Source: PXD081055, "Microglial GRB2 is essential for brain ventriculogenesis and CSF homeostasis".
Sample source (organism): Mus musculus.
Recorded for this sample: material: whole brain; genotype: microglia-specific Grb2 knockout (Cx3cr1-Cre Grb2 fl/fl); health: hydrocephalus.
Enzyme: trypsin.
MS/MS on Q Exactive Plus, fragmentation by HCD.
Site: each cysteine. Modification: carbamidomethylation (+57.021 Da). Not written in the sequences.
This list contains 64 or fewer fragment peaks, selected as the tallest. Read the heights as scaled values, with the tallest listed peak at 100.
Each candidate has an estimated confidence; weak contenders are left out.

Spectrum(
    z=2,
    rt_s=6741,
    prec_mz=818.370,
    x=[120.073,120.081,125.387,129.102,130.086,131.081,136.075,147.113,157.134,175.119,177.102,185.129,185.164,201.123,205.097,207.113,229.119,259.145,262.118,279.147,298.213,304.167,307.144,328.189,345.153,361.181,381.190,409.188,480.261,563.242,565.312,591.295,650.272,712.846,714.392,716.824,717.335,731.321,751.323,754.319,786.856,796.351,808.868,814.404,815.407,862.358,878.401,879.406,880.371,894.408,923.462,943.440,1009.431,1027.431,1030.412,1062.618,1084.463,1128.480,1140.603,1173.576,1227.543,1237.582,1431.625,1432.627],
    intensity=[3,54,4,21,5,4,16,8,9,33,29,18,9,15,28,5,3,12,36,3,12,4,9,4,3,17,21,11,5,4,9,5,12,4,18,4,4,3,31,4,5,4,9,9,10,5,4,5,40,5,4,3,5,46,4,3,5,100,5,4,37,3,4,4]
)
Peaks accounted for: 120.081: immonium F, 175.119: y1, 177.102: a2, 201.123: internal VT, 205.097: b2, 262.118: b3, 304.167: internal GFV, 361.181: y3, 381.190: a4, 409.188: b4, 563.242: y5, 591.295: b6-H2O, 650.272: y6, 751.323: y7, 862.358: y8-H2O, 880.371: y8, 1009.431: y9-H2O, 1027.431: y9, 1128.480: y10, 1227.543: y11, 1431.625: y13, 1432.627: y13 13C
Peptide call: GFGFVTFETSSDADR 99%
Mods: none; Elemental formula: C72H102N18O26; Calculated monoisotopic mass: 1634.7213 Da; Explained intensity: 66%; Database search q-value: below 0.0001; Protein match: RNA binding protein fox-1 homolog 3 (Rbfox3, Q8BIF2); Position in protein: 139-153; Species: Mus musculus; Neutral mass: 1634.725 Da; Order not fixed by the main ion series: G1-F2, S11-D12, A13-D14